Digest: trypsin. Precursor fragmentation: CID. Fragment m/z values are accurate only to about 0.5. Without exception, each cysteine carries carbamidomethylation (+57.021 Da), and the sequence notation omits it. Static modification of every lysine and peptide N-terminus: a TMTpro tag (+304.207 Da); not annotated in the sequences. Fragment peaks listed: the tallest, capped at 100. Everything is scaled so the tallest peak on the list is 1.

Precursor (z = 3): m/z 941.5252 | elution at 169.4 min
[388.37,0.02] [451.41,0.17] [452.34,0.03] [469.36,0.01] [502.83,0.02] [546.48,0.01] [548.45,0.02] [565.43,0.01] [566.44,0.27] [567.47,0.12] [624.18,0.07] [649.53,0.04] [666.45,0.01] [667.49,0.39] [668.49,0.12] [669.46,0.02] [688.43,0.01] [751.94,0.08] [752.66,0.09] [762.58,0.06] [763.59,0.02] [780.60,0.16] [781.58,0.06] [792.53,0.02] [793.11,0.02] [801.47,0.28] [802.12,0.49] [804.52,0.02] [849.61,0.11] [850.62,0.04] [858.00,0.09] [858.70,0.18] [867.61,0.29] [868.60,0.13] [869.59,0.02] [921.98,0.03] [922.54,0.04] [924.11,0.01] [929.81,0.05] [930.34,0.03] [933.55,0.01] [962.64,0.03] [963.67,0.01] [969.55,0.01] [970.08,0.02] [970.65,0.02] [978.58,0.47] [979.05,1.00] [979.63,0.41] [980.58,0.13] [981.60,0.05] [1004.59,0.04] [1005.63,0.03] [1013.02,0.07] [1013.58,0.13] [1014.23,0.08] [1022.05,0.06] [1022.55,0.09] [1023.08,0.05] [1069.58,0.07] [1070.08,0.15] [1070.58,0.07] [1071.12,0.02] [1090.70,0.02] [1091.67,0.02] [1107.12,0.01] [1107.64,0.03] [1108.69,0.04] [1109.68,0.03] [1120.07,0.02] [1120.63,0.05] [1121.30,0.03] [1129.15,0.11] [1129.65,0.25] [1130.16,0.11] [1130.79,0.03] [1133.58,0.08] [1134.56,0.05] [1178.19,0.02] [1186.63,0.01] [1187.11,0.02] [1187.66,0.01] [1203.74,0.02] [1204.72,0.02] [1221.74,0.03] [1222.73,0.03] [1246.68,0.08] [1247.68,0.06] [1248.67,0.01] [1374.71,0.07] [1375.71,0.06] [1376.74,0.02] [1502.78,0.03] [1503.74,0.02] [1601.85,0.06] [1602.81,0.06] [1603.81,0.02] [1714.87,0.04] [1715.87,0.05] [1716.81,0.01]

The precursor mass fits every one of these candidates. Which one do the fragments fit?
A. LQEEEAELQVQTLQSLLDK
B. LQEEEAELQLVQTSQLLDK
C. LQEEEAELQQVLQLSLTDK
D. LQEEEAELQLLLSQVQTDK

Choose C, LQEEEAELQQVLQLSLTDK. The counts of b and y ions that match are 13 for A, 13 for B, 18 for C and 14 for D.

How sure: firm, 99%
What each peak is:
- b14²⁺, 978.58
- y3, 667.49
- y5, 867.61
- b11²⁺, 801.47
- y2, 566.44
- y1, 451.41
- y4, 780.60
- b16-H2O²⁺ or b16-NH3²⁺, 1070.08
- y5 M+1, 868.60
- y2 M+1, 567.47
- y3 M+1, 668.49
- y5-H2O, 849.61
- b17²⁺, 1129.15
- b15²⁺, 1022.55
- b12²⁺, 858.00
- b8, 1246.68
- b10²⁺, 751.94
- b7, 1133.58
- b9, 1374.71
- b9 M+1, 1375.71
- y4 M+1, 781.58
- y4-H2O, 762.58
- b11 M+1, 1602.81
- b11, 1601.85
- b8 M+1, 1247.68
- b7 M+1, 1134.56
- b12 M+1, 1715.87
- y7, 1108.69
- y3-H2O, 649.53
- b12, 1714.87
- b6, 1004.59
- y8, 1221.74
- y6-H2O, 962.64
- y8 M+1, 1222.73
- y1 M+1, 452.34
- b10, 1502.78
- y7 M+1, 1109.68
- b6 M+1, 1005.63
- b13²⁺, 921.98
- b10 M+1, 1503.74
- y2-H2O, 548.45
- y7-H2O, 1090.70
- b4, 804.52
- y6-H2O M+1, 963.67
- b2, 546.48
- b5, 933.55